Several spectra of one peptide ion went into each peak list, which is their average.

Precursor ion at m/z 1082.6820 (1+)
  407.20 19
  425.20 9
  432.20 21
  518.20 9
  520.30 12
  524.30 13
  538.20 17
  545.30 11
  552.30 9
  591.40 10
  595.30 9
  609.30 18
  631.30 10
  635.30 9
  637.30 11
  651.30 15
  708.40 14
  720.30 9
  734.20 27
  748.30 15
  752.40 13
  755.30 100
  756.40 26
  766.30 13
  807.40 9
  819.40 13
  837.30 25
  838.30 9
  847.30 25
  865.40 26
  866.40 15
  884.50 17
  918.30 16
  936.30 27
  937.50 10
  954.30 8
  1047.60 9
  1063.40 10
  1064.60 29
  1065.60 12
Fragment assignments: 425.20 is b4 | 432.20 is y4 | 520.30 is b5-H2O | 538.20 is b5 | 545.30 is y5 | 651.30 is b6 | 752.40 is b7 | 755.30 is y7 | 756.40 is y7 isotope | 865.40 is b8 | 884.50 is y8 | 1064.60 is precursor-H2O
Candidates, best first:
- VVEPLITLAK (99%)
Calculated mass: 1081.6747 Da; Backbone bonds with an ion: 7 of 9; Protein match: Large ribosomal subunit protein bL17 (rplQ, P0AG44); Organism: Escherichia coli

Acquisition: Organism(s): Escherichia coli. The method of fragmentation was CID. Fragment tolerance: 0.5 m/z.